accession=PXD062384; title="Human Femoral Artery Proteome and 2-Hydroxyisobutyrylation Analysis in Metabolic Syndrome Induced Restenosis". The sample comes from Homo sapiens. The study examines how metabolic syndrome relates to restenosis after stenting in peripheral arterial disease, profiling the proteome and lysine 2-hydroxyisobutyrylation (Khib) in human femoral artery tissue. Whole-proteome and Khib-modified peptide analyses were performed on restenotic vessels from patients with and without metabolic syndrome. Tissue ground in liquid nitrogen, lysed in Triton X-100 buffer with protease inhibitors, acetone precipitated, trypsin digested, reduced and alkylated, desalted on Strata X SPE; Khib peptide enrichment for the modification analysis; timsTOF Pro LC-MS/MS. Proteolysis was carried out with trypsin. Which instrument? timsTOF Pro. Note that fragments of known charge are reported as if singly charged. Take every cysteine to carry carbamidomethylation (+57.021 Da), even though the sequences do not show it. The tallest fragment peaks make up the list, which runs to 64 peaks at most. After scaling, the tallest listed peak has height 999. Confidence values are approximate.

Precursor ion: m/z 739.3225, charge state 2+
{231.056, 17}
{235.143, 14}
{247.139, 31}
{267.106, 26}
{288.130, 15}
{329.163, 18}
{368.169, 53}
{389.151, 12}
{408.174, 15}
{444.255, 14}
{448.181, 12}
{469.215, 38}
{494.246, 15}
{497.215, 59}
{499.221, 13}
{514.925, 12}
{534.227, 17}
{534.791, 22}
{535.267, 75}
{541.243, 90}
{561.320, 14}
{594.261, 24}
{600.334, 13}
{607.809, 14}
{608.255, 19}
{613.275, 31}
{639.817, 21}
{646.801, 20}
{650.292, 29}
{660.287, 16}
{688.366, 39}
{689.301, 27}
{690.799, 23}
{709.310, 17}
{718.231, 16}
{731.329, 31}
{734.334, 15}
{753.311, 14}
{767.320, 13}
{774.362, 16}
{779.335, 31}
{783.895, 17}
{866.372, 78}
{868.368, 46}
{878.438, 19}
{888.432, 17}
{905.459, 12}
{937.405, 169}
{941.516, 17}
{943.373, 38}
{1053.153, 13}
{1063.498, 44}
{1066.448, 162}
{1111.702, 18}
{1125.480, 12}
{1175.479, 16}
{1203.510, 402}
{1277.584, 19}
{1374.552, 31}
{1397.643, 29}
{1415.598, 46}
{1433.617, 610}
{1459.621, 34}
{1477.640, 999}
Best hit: [+26.0157]-TFHEASEDCISR - 70%
Fragment matches: int DCI 389.151 | y8(2+) 469.215 | y4 535.267 | b4 541.243 | b5-H2O 594.261 | y5 650.292 | y6 779.335 | y7 866.372 | y8 937.405 | b8 943.373 | y9 1066.448 | y10 1203.510 | precursor 1477.640